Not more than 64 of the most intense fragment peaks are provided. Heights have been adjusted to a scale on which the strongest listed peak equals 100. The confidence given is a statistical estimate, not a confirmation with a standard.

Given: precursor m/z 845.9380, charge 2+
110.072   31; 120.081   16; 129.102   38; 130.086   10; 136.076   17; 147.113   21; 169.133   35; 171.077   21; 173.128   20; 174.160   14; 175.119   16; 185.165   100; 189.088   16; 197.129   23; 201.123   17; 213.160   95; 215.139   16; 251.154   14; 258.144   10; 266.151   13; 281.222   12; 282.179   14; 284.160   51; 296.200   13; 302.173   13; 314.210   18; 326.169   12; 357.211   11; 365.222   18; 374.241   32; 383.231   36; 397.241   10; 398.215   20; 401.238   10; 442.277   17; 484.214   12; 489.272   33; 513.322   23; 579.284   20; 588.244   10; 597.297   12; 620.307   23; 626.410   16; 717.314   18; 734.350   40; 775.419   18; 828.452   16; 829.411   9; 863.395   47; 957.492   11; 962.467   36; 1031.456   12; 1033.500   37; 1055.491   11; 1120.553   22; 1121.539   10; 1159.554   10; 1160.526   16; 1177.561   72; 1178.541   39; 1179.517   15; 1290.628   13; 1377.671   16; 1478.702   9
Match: VLTSLGSAVENMDNLK
Est. probability: 99%
Formula: C71H123N19O26S | Calculated mass: 1689.8607 Da | Precursor mass error: +0.4 ppm | Precursor neutral mass: 1689.861 Da | Order taken from the database: V1-L2, N14-L15
Interpreted peaks:
147.11 y1 +K
374.24 y3 +NL
489.27 y4 +D
620.31 y5 +M
734.35 y6 +N
863.40 y7 +E
962.47 y8 +V
1033.50 y9 +A
1120.55 y10 +S
1177.56 y11 +G
1290.63 y12 +L
1377.67 y13 +S
1478.70 y14 +T
213.16 b2 +VL
314.21 b3 +T
401.24 b4 +S
129.10 y1-H2O
130.09 y1-NH3
357.21 y3-NH3
717.31 y6-NH3
1159.55 y11-H2O
1160.53 y11-NH3
296.20 b3-H2O
383.23 b4-H2O
185.17 a2
171.08 internal TS-H2O
173.13 internal SL-CO
189.09 internal TS
197.13 internal LT-H2O
201.12 internal SL
215.14 internal LT
258.14 internal SLG
284.16 internal LTS-H2O
302.17 internal LTS

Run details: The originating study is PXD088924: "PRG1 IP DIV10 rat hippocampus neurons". Organism of origin: Rattus norvegicus. Sample details: material: primary hippocampal neurons, immunoprecipitate; time: 10 days in vitro. Cleavage enzyme: trypsin. Spectrometer: Q Exactive HF-X. Fragment peaks have been charge-reduced to 1+ wherever their charge could be determined.